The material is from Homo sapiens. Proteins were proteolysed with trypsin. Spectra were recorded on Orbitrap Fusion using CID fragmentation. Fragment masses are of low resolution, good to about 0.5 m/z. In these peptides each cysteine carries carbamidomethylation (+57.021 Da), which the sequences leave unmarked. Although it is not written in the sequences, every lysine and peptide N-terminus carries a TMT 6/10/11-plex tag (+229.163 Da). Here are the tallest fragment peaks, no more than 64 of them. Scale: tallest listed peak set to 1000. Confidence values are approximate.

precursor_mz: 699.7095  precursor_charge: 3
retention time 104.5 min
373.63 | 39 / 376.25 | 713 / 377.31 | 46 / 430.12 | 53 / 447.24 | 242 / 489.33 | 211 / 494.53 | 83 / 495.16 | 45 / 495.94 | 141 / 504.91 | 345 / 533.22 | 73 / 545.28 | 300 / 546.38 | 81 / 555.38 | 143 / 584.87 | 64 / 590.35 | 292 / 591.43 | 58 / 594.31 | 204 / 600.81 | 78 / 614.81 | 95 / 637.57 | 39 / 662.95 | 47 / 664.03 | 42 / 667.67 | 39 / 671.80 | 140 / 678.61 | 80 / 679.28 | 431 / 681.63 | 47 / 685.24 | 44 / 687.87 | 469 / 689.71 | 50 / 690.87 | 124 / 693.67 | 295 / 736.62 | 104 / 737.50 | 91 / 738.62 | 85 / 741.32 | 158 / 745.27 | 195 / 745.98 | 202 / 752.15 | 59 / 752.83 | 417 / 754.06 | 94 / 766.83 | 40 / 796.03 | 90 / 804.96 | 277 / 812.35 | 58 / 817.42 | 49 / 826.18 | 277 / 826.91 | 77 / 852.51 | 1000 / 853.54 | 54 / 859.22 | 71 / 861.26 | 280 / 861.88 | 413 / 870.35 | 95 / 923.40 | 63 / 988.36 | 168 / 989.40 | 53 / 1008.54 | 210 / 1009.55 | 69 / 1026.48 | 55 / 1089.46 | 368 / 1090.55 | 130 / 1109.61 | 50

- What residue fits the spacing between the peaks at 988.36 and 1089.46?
  Gap: 101.10 | Match: threonine (T) | Residue mass: 101.05

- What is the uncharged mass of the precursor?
  2096.107 Da = 3 × (m/z − 1.00728).

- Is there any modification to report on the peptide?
  No modification to report.

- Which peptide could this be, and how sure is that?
  DTGENLETPSSFTIK, 99%

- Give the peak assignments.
  376.25 y_1, 377.31 y_1 isotope, 489.33 y_2, 495.94 y_7-18^2, 504.91 y_7^2, 545.28 b_8^2, 555.38 y_8^2, 584.87 b_9-18^2, 590.35 y_3, 591.43 y_3 isotope, 671.80 b_11-18^2, 693.67 precursor-18^3, 745.27 b_12-18^2, 796.03 b_13-18^2, 804.96 b_13^2, 817.42 y_13-18^2, 852.51 b_14-18^2, 861.88 b_14^2, 988.36 b_7, 989.40 b_7 isotope, 1008.54 y_7, 1009.55 y_7 isotope, 1089.46 b_8, 1090.55 b_8 isotope, 1109.61 y_8

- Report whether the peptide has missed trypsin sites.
  No missed cleavages.

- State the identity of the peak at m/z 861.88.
  m/z 861.88 represents b_14^2, namely the first 14 residues (DTGENLETPSSFTI), charge 2+.

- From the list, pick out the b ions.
  b7, b8, b13 and b14.

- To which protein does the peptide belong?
  Cadherin-5 (CDH5, P33151), residues 126 to 140.